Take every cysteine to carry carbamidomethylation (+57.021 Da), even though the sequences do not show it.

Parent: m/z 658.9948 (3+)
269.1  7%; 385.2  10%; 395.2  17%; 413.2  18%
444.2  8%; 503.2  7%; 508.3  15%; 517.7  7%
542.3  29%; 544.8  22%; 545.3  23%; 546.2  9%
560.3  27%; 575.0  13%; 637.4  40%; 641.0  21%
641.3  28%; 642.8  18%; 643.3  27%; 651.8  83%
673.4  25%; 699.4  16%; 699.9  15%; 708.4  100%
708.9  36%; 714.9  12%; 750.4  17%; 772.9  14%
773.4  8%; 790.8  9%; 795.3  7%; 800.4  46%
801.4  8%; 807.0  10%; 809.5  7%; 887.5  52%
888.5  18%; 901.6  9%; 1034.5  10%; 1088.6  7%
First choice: ESTLELPGNFSYELTFK
Reliability: almost certain
Formula: C91H135N19O30 | Monoisotopic mass: 1973.9622 Da | Precursor mass error: +0.2 ppm | Explained intensity: 71% | Bond coverage: 10 of 16 | Precursor neutral mass: 1973.963 Da
Ions assigned:
mz,ion
395.2,y3
413.2,b4-H2O
444.2,y7²⁺
508.3,y4
517.7,y8²⁺
542.3,b5-H2O
544.8,b10²⁺
560.3,b5
575.0,y9²⁺
637.4,y5
642.8,y11-H2O²⁺
651.8,y11²⁺
673.4,b6
699.4,y12-H2O²⁺
708.4,y12²⁺
772.9,y13²⁺
790.8,b14²⁺
800.4,y6
801.4,y6 13C
809.5,b8-H2O
887.5,y7
888.5,y7 13C
1034.5,y8
1088.6,b10

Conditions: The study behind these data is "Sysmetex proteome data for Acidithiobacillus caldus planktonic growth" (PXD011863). The sample was prepared from Acidithiobacillus caldus. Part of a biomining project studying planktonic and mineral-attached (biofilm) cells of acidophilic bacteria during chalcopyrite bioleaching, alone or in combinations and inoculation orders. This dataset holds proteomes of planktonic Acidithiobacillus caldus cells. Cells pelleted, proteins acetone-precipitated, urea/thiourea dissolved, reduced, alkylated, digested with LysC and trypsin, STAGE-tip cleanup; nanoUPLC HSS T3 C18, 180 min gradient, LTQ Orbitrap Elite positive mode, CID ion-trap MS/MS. Experimental condition: material: planktonic cells. The protease used was trypsin. MS/MS acquired on LTQ Orbitrap Elite. Fragment tolerance: 0.5 m/z.